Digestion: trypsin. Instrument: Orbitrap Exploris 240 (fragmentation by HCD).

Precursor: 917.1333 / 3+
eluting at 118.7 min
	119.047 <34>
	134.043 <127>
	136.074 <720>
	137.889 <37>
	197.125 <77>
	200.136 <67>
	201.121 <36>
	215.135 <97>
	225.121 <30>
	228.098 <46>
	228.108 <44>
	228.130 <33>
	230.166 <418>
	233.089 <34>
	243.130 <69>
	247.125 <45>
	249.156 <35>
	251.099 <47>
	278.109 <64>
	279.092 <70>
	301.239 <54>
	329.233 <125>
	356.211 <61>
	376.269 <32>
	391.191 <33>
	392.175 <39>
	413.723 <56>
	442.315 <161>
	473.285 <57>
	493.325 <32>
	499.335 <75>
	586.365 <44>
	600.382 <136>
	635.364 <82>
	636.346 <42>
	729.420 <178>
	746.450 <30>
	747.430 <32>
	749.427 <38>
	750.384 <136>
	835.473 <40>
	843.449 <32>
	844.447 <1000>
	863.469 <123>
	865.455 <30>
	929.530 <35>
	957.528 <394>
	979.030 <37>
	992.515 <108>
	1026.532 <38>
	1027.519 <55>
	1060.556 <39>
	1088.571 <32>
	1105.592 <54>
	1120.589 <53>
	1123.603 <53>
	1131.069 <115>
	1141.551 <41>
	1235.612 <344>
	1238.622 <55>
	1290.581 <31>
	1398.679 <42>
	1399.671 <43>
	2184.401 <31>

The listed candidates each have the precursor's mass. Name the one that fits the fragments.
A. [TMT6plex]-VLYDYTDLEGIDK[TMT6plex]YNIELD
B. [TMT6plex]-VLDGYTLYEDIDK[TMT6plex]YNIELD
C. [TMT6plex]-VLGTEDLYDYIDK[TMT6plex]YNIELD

Candidate C, [TMT6plex]-VLGTEDLYDYIDK[TMT6plex]YNIELD. Matched b and y ion counts: 7 for A, 7 for B and 14 for C.

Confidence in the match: secure
Labelled peaks: y1 at 134.043, Y immonium at 136.074, internal NI-CO at 200.136, internal IE-CO at 215.135, internal IE-H2O at 225.121, internal NI at 228.130, tag ion at 230.166, internal IE at 243.130, y2 at 247.125, internal YD-CO at 251.099, internal YN at 278.109, internal YD at 279.092, a1 at 301.239, b1 at 329.233, internal IEL at 356.211, internal YNI at 391.191, internal DLY at 392.175, b2 at 442.315, internal DK[TMT6plex] at 473.285, b3 at 499.335, internal IDK[TMT6plex] at 586.365, b4 at 600.382, internal K[TMT6plex]YN at 635.364, internal DK[TMT6plex]Y at 636.346, b5 at 729.420, internal YIDK[TMT6plex] at 749.427, internal DK[TMT6plex]YN at 750.384, b6 at 844.447, a7 at 929.530, b7 at 957.528, b13++ at 992.515, y7-H2O at 1105.592, b8 at 1120.589, y7 at 1123.603, b15++ at 1131.069, b9 at 1235.612, y8 at 1238.622, b10 at 1398.679, b10 iso1 at 1399.671